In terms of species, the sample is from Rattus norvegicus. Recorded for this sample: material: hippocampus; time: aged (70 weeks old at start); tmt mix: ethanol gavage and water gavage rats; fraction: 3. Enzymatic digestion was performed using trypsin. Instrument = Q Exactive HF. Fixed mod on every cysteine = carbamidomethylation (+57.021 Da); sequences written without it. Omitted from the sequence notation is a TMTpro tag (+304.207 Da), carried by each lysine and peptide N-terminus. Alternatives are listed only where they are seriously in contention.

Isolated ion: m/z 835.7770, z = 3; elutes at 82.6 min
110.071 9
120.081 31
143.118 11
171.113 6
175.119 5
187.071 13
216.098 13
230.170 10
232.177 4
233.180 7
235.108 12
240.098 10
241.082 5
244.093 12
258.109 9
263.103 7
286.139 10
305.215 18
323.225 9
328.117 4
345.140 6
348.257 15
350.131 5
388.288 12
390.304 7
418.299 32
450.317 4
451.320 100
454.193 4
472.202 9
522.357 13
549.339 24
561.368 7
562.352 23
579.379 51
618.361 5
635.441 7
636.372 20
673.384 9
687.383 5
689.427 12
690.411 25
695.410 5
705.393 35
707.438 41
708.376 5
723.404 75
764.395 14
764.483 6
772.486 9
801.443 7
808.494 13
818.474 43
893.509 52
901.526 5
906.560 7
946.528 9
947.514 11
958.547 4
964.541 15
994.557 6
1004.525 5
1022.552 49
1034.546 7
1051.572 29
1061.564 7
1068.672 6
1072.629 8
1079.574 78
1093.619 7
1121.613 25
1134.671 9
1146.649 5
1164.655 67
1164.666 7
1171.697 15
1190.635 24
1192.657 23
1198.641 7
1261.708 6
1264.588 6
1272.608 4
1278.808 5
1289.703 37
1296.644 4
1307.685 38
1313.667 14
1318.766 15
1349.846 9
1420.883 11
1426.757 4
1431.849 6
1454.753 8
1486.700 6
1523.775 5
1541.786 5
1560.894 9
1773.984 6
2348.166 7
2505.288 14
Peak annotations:
mz,ion
120.081,immonium F
143.118,internal-IG-CO
171.113,internal-IG
187.071,internal-GE
216.098,internal-SQ
235.108,internal-FS
240.098,internal-QE-H2O
244.093,internal-GEG
258.109,internal-QE
263.103,internal-DF
286.139,internal-GID
305.215,intact tag
345.140,internal-SQE
390.304,a1
418.299,b1
451.320,y1
549.339,b2
561.368,y2-H2O
562.352,y2-NH3
579.379,y2
618.361,b3-H2O
636.372,b3
689.427,y3-H2O
690.411,y3-NH3
695.410,a4
705.393,b4-H2O
707.438,y3
723.404,b4
818.474,b5-H2O
893.509,b6
946.528,y5-H2O
947.514,y5-NH3
964.541,y5
994.557,a7
1022.552,b7
1034.546,y6-NH3
1051.572,y6
1061.564,b8-H2O
1079.574,b8
1164.666,a9
1192.657,b9
1198.641,y7
1296.644,y8-NH3
1307.685,b10
1313.667,y8
1426.757,y9
1454.753,b11
1523.775,b12-H2O
1541.786,b12
Shortlist:
1) IMSSIGEGIDFSQEQQK, probability 99%
Modifications: only the fixed ones
Chemical formula: C96[13C]14H179N23[15N]4O36S
Calculated mass: 2504.3078 Da
Explained intensity: 67%
Bond coverage: 14 of 16
Species: Rattus norvegicus
Order not shown by the fragments: I5-G6, Q13-E14